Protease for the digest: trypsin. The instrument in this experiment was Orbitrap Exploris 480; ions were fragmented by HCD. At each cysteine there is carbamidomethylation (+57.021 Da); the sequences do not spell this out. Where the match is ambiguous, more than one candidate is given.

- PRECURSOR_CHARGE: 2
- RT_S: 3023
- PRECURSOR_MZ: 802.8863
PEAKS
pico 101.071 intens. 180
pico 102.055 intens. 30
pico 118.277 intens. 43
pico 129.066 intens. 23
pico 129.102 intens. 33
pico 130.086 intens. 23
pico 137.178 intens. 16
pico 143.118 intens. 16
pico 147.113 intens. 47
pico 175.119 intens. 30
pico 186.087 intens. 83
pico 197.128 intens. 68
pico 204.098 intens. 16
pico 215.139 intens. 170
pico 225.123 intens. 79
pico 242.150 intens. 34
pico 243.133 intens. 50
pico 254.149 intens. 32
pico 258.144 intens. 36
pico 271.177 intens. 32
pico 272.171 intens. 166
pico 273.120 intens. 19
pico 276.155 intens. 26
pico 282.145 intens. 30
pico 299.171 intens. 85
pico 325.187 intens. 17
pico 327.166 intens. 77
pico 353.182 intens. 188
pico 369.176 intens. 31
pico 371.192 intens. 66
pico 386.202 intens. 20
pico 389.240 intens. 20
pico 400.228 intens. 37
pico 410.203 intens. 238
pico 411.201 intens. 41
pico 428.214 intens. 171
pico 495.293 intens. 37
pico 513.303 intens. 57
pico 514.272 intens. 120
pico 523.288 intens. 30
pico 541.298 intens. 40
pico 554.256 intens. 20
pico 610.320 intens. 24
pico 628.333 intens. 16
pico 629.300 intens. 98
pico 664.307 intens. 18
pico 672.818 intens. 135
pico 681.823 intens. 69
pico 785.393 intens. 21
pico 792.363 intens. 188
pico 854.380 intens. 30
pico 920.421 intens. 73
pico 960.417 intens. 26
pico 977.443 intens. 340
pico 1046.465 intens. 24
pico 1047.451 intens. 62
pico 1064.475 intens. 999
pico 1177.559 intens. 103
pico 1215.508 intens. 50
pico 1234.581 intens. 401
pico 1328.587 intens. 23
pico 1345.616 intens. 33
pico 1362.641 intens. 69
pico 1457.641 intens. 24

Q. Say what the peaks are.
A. 175.12 y1 +R, 272.17 y2 +P, 400.23 y3 +Q, 514.27 y4 +N, 629.30 y5 +D, 792.36 y6 +Y, 920.42 y7 +Q, 977.44 y8 +G, 1064.48 y9 +S, 1177.56 y10 +I, 1234.58 y11 +G, 1362.64 y12 +Q, 681.82 y12^2, 243.13 b2 +EI, 371.19 b3 +Q, 428.21 b4 +G, 541.30 b5 +I, 628.33 b6 +S, 960.42 y8-NH3, 1046.47 y9-H2O, 1047.45 y9-NH3, 1345.62 y12-NH3, 672.82 y12-H2O^2, 225.12 b2-H2O, 353.18 b3-H2O, 410.20 b4-H2O, 523.29 b5-H2O, 610.32 b6-H2O, 102.06 a1, 215.14 a2, 513.30 a5, 186.09 int QG, 242.15 int IQ, 258.14 int GIS, 273.12 int SGQ, 299.17 int IQG, 386.20 int QGIS, 101.07 immonium Q

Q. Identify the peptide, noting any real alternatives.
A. EIQGISGQYDNQPR (confidence 99%)

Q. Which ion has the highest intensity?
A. m/z: 1064.475 | Ion: y9 | Description: the last 9 residues (SGQYDNQPR), charge 1+

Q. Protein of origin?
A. Lipoprotein NlpI (BILFYP9_04880, A0A6N2XHG4, Bacteroides intestinalis), residues 297 to 310; the same sequence is also encoded elsewhere (other genes: 5).

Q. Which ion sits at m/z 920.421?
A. At m/z 920.421: y7, corresponding to the last 7 residues (QYDNQPR), charge 1+.

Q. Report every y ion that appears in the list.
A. y1, y2, y3, y4, y5, y6, y7, y8, y9, y10, y11 and y12.